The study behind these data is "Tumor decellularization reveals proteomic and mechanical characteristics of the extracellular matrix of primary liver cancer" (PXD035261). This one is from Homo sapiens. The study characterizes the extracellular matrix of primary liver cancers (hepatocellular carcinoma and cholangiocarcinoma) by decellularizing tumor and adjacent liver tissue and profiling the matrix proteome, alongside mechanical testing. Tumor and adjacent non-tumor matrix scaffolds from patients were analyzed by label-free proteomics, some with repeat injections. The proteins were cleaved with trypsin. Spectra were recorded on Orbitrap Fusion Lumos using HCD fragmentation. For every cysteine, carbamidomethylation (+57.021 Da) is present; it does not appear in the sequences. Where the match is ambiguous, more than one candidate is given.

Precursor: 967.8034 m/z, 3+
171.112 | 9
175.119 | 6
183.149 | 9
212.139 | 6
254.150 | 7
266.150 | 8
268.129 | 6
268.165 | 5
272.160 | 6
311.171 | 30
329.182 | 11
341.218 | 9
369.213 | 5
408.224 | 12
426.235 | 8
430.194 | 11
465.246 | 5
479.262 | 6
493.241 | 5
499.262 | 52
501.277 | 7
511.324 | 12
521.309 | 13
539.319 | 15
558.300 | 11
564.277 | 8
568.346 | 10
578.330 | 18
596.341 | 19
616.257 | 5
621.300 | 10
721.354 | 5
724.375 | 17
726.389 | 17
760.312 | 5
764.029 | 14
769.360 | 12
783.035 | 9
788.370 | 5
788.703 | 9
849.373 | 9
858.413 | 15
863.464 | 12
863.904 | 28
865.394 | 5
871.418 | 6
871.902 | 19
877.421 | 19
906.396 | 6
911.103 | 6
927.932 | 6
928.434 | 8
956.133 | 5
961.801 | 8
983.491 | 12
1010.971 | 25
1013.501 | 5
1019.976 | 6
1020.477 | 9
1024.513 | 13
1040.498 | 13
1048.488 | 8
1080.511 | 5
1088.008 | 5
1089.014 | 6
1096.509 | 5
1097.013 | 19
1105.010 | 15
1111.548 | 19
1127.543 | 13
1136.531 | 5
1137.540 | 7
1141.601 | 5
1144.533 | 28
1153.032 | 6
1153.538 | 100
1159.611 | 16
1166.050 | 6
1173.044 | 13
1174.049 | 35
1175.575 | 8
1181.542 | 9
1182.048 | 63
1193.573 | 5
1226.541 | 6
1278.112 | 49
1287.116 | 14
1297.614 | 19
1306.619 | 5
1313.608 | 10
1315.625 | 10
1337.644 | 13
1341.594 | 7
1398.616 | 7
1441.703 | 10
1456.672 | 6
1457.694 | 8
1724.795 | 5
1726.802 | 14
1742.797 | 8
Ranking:
1) GLTGPIGPP(+15.99)GP(+15.99)AGAP(+15.99)GDKGESGP(+15.99)SGPAGPTGAR (65%)
Fragment matches:
171.112 b2
175.119 y1
254.150 b3-H2O
268.129 internal GPP(+15.99)
268.165 internal GPI
272.160 b3
311.171 b4-H2O
329.182 b4
369.213 internal LTGP
408.224 b5-H2O
426.235 b5
430.194 internal DKGE
501.277 y5
511.324 a6
521.309 b6-H2O
539.319 b6
558.300 y6
564.277 y13++
568.346 a7
578.330 b7-H2O
596.341 b7
721.354 y16++
726.389 y8
863.464 b10
863.904 y19++
877.421 y30+++
911.103 y31+++
927.932 y21++
928.434 y21++ isotope
961.801 p-H2O+++
983.491 y11
1010.971 y23-H2O++
1019.976 y23++
1020.477 y23++ isotope
1048.488 y24++
1105.010 y25++
1127.543 y13
1144.533 y26-H2O++
1153.538 y26++
1173.044 y27-H2O++
1182.048 y27++
1278.112 y29-H2O++
1287.116 y29++
1306.619 y30-H2O++
1313.608 y15
1315.625 y30++
1441.703 y16
1726.802 y19